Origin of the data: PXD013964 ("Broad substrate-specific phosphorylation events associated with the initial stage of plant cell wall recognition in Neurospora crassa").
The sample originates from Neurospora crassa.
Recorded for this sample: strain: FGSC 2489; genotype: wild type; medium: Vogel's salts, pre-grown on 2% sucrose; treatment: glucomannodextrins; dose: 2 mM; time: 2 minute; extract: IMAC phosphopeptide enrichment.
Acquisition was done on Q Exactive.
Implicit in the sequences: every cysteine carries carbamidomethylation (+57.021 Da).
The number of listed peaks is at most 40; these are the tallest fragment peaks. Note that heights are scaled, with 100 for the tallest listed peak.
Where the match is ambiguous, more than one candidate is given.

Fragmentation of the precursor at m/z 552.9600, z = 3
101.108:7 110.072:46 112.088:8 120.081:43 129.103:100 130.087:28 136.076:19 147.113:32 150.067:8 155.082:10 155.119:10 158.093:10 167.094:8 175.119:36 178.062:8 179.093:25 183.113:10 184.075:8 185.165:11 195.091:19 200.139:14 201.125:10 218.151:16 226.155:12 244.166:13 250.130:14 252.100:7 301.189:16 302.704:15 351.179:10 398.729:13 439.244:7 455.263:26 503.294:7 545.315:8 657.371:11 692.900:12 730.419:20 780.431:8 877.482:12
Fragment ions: nothing assigned
Call: no confident match